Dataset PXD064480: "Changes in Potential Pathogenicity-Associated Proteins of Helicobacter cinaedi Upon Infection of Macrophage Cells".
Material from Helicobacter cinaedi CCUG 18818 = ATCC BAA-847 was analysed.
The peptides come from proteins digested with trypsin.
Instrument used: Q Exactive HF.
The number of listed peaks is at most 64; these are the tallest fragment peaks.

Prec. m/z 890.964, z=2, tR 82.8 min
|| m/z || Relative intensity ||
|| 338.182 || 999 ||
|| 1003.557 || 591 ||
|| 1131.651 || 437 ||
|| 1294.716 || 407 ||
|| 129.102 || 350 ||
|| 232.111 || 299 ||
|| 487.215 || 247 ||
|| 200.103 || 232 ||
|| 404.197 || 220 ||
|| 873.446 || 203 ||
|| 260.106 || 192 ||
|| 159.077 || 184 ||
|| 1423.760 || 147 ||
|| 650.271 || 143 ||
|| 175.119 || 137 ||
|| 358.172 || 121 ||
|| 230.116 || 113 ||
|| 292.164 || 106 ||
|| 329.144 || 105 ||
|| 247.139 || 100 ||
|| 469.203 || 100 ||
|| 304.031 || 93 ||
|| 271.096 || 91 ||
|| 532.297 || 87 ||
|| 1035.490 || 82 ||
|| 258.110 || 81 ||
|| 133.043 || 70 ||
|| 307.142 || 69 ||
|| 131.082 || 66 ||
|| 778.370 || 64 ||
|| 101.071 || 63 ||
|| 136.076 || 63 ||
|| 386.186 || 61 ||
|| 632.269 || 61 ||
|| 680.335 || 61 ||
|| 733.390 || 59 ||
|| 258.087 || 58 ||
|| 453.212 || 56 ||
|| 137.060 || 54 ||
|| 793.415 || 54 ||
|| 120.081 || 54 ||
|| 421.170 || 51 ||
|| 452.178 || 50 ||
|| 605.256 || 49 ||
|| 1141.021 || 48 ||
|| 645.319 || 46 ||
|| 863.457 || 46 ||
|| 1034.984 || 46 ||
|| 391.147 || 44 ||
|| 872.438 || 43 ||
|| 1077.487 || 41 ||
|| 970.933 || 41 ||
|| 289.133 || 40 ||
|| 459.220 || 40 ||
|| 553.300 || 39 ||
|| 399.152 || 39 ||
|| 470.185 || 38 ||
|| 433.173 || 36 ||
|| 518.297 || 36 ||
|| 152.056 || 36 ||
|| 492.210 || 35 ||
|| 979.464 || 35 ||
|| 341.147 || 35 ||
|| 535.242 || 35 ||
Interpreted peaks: 175.119 is y(1) | 338.182 is y(2) | 453.212 is y(3) | 680.335 is y(5) | 793.415 is y(6) | 1003.557 is y(8) | 1131.651 is y(9) | 1294.716 is y(10) | 1423.760 is y(11) | 159.077 is b(2) | 230.116 is b(3) | 358.172 is b(4) | 487.215 is b(5) | 778.370 is b(7) | 341.147 is b(4)-NH3 | 469.203 is b(5)-H2O | 470.185 is b(5)-NH3 | 632.269 is b(6)-H2O | 873.446 is b(8)-H2O | 131.082 is a(2) | 459.220 is a(5) | 200.103 is AQ internal | 258.110 is QE internal | 292.164 is YK internal | 329.144 is AQE internal | 421.170 is QEY internal | 492.210 is AQEY internal | 553.300 is PLQVD internal | 101.071 is immonium Q | 136.076 is immonium Y
Candidates:
1. SAAQEYKIPLQVDYR (99%)
Calculated monoisotopic mass: 1779.9155 Da
Share of listed intensity explained: 64%
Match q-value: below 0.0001
Taxon: Helicobacter cinaedi
Neutral mass: 1779.913 Da
Residues the ladder does not order: S1-A2, I8-P9, Q11-V12